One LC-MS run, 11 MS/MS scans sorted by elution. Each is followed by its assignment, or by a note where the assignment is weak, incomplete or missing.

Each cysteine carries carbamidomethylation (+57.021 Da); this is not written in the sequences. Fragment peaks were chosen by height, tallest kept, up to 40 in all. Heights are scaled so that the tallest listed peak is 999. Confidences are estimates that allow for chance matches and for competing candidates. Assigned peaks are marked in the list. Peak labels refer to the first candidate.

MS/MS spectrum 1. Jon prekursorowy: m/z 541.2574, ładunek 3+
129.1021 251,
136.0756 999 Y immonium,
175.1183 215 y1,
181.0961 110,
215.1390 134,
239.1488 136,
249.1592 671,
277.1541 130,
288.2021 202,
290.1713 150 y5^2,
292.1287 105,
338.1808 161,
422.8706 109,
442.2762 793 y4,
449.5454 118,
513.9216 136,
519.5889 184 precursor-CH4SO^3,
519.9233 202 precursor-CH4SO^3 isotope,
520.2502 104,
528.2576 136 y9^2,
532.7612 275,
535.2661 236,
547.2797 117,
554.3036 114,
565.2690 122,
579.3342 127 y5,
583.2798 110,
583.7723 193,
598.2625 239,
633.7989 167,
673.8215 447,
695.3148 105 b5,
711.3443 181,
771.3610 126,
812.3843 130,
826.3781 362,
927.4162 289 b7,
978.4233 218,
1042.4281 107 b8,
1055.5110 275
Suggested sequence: M[Oxidation]RVYEMTDHPVAR with an M+1 precursor (prob. 95%)
Modifications: oxidation on M1
Intensity explained: 37%
Bonds covered: 6 of 12
Protein: Manganese (Mn) catalase (BATR1942_04810, A0ABM5LVJ7)
Taxon: Bacillus atrophaeus
Neutral mass: 1620.750 Da (M+1 peak)
Residues the ladder does not order: M1-Y4, M6-T7, P10-A12

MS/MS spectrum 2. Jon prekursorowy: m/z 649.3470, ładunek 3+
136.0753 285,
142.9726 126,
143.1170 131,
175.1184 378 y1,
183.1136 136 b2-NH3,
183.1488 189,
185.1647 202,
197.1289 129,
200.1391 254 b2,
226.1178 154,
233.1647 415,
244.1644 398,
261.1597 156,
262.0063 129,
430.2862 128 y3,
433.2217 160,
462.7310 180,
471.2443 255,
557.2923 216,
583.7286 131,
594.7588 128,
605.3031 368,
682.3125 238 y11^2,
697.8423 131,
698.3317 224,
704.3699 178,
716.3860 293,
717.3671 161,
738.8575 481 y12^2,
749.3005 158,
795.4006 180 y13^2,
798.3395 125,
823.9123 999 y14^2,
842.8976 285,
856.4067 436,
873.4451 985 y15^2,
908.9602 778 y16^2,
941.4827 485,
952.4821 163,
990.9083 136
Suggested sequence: KAVGILTEMQAEEDRVR with an M+1 precursor (prob. 99%)
Modifications: none
Intensity explained: 41%
Bonds covered: 8 of 16
Protein: Bifunctional ligase/repressor BirA (birA, A0ABN3Z9T0)
Taxon: Bacillus atrophaeus
Neutral mass: 1945.019 Da (M+1 peak)
Residues the ladder does not order: T7-D14, R15-V16

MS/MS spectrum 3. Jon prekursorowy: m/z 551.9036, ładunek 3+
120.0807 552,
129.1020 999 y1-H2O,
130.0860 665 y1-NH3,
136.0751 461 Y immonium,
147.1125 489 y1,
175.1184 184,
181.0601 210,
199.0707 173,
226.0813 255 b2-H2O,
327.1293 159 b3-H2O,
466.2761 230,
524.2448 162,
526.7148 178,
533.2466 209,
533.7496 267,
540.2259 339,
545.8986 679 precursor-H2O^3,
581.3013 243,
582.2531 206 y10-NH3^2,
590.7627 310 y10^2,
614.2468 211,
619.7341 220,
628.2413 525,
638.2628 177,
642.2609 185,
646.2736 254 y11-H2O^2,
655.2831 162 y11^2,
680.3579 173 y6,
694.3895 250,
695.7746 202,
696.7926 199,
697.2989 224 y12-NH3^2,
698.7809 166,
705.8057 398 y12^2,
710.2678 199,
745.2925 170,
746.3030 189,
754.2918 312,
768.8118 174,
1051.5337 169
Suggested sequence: ENTEDIYAGIEYAK + a calcium ion in place of two protons (+37.947 Da) (site open) (prob. 40%); none of these (prob. 60%)
Neutral mass: 1652.689 Da

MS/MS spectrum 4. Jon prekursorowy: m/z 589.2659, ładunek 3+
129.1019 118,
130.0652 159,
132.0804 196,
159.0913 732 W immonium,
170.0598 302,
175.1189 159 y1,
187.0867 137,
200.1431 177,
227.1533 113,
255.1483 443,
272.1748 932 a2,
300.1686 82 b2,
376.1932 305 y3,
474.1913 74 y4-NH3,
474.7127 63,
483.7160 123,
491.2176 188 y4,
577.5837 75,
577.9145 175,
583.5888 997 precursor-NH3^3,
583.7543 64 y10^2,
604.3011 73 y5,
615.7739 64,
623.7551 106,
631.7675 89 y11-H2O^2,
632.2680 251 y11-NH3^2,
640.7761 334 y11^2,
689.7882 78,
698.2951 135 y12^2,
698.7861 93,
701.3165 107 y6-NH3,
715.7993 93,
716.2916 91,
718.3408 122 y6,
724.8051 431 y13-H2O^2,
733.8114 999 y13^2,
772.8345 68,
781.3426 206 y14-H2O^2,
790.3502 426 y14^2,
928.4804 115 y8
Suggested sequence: WIADNAEPLNIDSNR + a calcium ion in place of two protons (+37.947 Da) (site open) (prob. 90%)
Protein: Carboxylesterase (BATR1942_06670, A0ABN3ZDQ0)
Taxon: Bacillus atrophaeus
Neutral mass: 1764.776 Da

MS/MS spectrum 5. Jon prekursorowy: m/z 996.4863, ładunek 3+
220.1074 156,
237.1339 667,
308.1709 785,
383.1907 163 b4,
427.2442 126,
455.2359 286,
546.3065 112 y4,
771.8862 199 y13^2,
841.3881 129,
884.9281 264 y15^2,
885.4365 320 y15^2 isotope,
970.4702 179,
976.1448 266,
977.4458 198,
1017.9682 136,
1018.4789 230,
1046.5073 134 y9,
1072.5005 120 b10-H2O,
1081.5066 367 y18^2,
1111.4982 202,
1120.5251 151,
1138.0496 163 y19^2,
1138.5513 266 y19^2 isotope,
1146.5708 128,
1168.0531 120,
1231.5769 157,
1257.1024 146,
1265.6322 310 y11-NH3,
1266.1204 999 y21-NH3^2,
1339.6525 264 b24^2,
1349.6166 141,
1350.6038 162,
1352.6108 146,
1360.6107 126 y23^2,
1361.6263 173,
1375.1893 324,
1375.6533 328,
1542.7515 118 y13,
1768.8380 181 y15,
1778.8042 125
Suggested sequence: GPIDGSWIYTEPEPYHVNGETVHVYK (prob. 90%)
Modifications: none
Intensity explained: 43%
Bonds covered: 9 of 25
Protein: YtzB (BATR1942_12740, A0ABM5M0D2)
Taxon: Bacillus atrophaeus
Neutral mass: 2986.437 Da
Residues the ladder does not order: G1-I3, G5-W7, Y9-E11, P12-E13, P14-V17, N18-V22, H23-V24, Y25-K26

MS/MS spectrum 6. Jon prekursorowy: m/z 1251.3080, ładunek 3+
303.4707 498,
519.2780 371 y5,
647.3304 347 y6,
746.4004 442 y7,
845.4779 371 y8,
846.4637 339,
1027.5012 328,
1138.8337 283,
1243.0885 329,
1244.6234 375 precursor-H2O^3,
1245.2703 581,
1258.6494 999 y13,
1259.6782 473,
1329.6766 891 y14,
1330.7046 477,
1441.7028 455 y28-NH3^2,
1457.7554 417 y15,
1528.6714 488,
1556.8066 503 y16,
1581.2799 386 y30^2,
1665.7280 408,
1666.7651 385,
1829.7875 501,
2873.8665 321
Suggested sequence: VVINYFN[Deamidated]NEKDANSVKEEVVQAGGEAVVVQGDVTK with an M+2 precursor (prob. 25%); VVINYFNNEKDANSVKEEVVQAGGEAVVVQGDVTK with an M+3 precursor (prob. 25%); VVINYFNN[Deamidated]EKDANSVKEEVVQAGGEAVVVQGDVTK with an M+2 precursor (prob. 20%); VVINYFNNEKDAN[Deamidated]SVKEEVVQAGGEAVVVQGDVTK with an M+2 precursor (prob. 20%)
Protein: Glucose-1-dehydrogenase (BATR1942_20675, A0ABM5M4J9)
Taxon: Bacillus atrophaeus
Neutral mass: 3750.902 Da (M+2 peak)

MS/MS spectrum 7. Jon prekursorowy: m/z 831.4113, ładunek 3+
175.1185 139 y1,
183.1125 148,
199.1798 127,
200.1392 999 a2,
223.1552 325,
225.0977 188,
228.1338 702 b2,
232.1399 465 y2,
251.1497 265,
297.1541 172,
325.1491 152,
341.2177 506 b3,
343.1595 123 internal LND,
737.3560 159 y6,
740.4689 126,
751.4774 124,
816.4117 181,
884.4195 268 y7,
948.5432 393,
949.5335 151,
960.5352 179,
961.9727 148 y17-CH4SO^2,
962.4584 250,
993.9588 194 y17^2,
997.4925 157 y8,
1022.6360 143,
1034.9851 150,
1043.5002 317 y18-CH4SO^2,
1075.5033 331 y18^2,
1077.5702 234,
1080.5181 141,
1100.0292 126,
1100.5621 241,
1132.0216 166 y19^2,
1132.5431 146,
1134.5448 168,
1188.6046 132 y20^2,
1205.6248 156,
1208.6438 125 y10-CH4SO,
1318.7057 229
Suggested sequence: NLIYGSNNLNDKM[Oxidation]IFNYLDGR with an M+2 precursor (prob. 90%)
Modifications: oxidation on M13
Intensity explained: 52%
Bonds covered: 9 of 20
Protein: Beta-ketoacyl synthase (BATR1942_00930, A0ABM9SYB9)
Taxon: Bacillus atrophaeus
Neutral mass: 2491.212 Da (M+2 peak)
Residues the ladder does not order: G5-M13, N16-D19

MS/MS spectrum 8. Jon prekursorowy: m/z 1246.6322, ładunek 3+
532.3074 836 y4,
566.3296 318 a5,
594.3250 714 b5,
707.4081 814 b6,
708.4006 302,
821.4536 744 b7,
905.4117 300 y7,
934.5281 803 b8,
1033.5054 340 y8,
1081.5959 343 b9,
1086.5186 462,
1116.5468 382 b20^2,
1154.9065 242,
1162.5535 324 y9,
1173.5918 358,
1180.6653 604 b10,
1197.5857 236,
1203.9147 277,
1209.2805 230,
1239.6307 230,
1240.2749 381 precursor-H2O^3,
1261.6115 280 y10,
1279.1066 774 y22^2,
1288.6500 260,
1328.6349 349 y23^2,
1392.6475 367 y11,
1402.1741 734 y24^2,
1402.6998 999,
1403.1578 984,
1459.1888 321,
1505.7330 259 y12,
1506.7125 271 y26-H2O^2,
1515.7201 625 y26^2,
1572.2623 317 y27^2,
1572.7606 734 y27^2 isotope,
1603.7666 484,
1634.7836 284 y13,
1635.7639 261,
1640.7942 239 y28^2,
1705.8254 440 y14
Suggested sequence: ILTEHLNIFVGLTDEAQHAEIMVEKEEDQKEK with an M+1 precursor (prob. 99%)
Modifications: none
Intensity explained: 69%
Bonds covered: 16 of 31
Protein: DNA-directed RNA polymerase subunit alpha (rpoA, A0ABM5M3N7)
Taxon: Bacillus atrophaeus
Neutral mass: 3736.875 Da (M+1 peak)
Residues the ladder does not order: I1-E4, G11-H18, E26-D28, Q29-K32

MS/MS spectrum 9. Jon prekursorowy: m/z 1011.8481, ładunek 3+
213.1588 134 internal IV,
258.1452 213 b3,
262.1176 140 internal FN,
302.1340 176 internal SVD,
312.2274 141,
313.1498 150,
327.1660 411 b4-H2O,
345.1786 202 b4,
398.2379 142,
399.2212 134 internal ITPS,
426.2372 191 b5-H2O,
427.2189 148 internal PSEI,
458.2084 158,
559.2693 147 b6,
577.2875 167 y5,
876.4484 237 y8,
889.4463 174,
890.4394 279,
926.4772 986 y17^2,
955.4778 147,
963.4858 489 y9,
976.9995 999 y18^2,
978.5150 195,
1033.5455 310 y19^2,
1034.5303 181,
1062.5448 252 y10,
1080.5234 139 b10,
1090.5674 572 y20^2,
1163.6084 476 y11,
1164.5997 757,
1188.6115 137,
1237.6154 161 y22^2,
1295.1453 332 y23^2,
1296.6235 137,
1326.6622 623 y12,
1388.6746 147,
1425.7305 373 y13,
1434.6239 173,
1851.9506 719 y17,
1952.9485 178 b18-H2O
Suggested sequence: SGISVDFFNITPSEIVYTVSGNKTETAR with an M+1 precursor (prob. 99%)
Modifications: none
Intensity explained: 75%
Bonds covered: 15 of 27
Protein: Aspartokinase (BATR1942_06185, A0ABN3Z9D3)
Taxon: Bacillus atrophaeus
Neutral mass: 3032.522 Da (M+1 peak)
Residues the ladder does not order: S1-I3, P12-I15, G21-K23, T24-R28

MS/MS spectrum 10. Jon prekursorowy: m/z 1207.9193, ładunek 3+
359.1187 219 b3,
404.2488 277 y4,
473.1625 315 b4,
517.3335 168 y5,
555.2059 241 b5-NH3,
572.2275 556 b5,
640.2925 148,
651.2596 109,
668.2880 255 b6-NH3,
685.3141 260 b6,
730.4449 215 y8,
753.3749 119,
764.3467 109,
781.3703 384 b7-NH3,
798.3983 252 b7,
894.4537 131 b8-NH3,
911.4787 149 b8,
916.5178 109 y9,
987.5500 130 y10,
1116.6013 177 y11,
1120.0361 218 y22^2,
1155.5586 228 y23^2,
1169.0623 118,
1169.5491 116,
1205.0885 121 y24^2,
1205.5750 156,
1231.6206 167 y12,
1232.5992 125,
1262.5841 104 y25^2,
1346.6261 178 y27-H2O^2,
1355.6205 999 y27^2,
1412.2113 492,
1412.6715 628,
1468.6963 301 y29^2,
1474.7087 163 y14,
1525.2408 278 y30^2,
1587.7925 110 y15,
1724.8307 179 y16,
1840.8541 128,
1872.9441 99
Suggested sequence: NDENVLLIGEDVAGGADVDHLQDDEAWGGVLGVTK with an M+1 precursor (prob. 99%)
Modifications: none
Intensity explained: 75%
Bonds covered: 20 of 34
Protein: Acetoin dehydrogenase E1 component TPP-dependent subunit beta (BATR1942_01645, A0ABM5LTX2)
Taxon: Bacillus atrophaeus
Neutral mass: 3620.736 Da (M+1 peak)
Residues the ladder does not order: N1-E3, G9-E10, G14-D19, Q22-D23, G28-V30, G32-K35

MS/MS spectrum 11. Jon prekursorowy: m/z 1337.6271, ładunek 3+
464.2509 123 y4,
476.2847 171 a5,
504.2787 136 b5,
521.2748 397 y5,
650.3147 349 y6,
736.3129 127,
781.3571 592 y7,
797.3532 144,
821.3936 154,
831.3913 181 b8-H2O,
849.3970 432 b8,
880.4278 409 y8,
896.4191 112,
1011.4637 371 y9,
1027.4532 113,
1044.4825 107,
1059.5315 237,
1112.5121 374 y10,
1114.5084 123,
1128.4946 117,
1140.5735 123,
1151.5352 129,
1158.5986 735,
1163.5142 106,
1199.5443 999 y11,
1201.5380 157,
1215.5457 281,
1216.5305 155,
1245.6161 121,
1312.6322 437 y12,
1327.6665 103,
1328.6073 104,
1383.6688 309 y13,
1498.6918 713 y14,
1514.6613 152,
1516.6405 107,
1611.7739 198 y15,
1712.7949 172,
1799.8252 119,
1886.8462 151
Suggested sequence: GILGYSEEP[Oxidation]LVSGDYNGNQNSSTIDALSTMVMEGSMVK with an M+1 precursor (prob. 90%)
Modifications: oxidation on P9
Intensity explained: 61%
Bonds covered: 14 of 37
Protein: Glyceraldehyde-3-phosphate dehydrogenase (BATR1942_14955, A0ABM5M1G9)
Taxon: Bacillus atrophaeus
Neutral mass: 4009.859 Da (M+1 peak)
Residues the ladder does not order: G1-Y5, S6-E8, P9-T23, S35-K38

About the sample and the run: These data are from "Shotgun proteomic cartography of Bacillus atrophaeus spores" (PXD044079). Organism(s): Bacillus atrophaeus ATCC 9372. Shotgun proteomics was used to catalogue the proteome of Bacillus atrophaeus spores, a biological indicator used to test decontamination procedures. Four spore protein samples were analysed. Recorded for this sample: strain: ATCC 9372; material: spores; extract: SDS-PAGE single band, trypsin digest. The peptides result from digestion with trypsin. Acquisition was done on Q Exactive HF.